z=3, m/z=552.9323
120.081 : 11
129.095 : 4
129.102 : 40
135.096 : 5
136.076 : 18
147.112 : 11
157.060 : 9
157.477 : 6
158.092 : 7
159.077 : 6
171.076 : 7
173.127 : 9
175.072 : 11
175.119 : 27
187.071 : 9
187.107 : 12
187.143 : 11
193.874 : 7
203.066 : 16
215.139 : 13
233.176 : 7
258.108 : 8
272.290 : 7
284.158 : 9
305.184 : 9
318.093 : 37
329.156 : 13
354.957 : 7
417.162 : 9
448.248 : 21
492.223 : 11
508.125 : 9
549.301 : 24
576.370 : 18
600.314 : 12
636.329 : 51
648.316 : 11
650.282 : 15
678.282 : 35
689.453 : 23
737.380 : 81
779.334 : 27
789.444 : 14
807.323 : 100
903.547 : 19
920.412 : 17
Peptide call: RGDYGEEITSTSSVR
Confidence in the match: 0.99
Other possibilities: none
Chemical formula: C67H109N21O28; Theoretical neutral mass: 1655.7751 Da; Explained intensity: 60%; Bond coverage: 9 of 14; Protein match: LOW QUALITY PROTEIN: obscurin-like (LOC103507575, A0A3Q0IPJ2); Location: 700-714; Protein's organism: Diaphorina citri; Neutral mass: 1655.775 Da; Order not shown by the fragments: R1-D3, G5-E6, S12-V14
Peak labels:
136.08 imm(Y)
157.06 internal SS-H2O
158.09 y1-NH3
159.08 internal GE-CO
175.07 internal SS
175.12 y1
187.07 internal GE
187.11 internal SV
187.14 internal IT-CO
215.14 internal IT
329.16 b3
448.25 y4
492.22 b4
549.30 y5
636.33 y6
678.28 b6
737.38 y7
779.33 a7
807.32 b7
920.41 b8

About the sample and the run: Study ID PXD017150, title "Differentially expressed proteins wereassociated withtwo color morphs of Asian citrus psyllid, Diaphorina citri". organism=Diaphorina citri. Digestion was done with trypsin. Data acquired on Q Exactive.